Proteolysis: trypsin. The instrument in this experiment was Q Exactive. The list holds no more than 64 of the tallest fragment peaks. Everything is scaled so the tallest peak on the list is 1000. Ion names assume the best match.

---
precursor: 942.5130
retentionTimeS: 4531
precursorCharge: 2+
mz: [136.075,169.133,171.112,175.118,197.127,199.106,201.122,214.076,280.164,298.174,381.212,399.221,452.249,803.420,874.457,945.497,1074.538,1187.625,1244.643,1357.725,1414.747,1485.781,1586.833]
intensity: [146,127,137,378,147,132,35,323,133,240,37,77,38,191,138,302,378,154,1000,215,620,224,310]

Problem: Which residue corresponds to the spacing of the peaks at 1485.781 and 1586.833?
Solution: Observed difference: 101.052. Matching residue: threonine (T). Residue mass: 101.048.

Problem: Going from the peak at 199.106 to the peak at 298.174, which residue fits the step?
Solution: The peaks are 99.068 apart, matching valine (V) with residue mass 99.068.

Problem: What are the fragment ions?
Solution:
y1+ 175.118
y7+ 803.420
y8+ 874.457
y9+ 945.497
y10+ 1074.538
y11+ 1187.625
y12+ 1244.643
y13+ 1357.725
y14+ 1414.747
y15+ 1485.781
y16+ 1586.833
b2+ 199.106
b3+ 298.174
b4+ 399.221
b3-H2O+ 280.164
b4-H2O+ 381.212
b5-H2O+ 452.249
a2+ 171.112
int(PV-CO) 169.133
int(PV) 197.127
int(VT) 201.122

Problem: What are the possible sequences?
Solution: TPVTAGLGLEAAGVELTER [99%]

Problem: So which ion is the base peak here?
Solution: m/z 1244.643 corresponds to y12+, i.e. the last 12 residues (GLEAAGVELTER), charge 1+.

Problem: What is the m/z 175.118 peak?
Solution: That peak, m/z 175.118, is y1+: the last residue (R), charge 1+.

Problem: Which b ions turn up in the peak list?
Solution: b2, b3 and b4.